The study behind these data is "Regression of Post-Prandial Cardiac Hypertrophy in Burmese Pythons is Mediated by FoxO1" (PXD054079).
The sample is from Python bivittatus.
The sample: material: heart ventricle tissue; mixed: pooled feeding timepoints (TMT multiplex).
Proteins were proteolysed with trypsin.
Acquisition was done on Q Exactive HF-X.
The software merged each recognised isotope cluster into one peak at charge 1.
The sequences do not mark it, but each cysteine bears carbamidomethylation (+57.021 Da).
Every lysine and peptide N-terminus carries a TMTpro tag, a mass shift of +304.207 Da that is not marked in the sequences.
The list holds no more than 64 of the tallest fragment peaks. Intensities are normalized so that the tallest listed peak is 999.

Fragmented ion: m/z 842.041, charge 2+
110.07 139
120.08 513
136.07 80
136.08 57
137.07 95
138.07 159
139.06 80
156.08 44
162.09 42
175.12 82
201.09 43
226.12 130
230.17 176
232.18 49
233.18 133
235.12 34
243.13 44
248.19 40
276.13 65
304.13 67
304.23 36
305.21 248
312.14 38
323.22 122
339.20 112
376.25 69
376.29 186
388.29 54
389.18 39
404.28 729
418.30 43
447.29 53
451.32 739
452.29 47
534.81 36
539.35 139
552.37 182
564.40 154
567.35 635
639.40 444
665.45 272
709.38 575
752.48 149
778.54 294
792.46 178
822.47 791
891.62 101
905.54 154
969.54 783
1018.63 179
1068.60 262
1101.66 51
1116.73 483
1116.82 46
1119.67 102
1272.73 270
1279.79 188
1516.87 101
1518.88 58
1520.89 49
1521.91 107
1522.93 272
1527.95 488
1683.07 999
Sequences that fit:
  VYPQILTIK [very high, 99%]
Calculated mass: 1682.0628 Da | Share of listed intensity explained: 46% | Cleavages seen: 7 of 8 | Observed mass: 1682.067 Da | Order taken from the database: P3-Q4
Interpreted peaks: 136.08: imm. Y, 305.21: whole tag, 339.20: int PQI, 376.29: a1, 389.18: int YPQ, 404.28: b1, 451.32: y1, 452.29: int PQIL, 539.35: a2, 564.40: y2, 567.35: b2, 665.45: y3, 778.54: y4, 792.46: b4, 891.62: y5, 905.54: b5, 1018.63: b6, 1101.66: b7-H2O, 1116.73: y7, 1119.67: b7, 1279.79: y8, 1683.07: precursor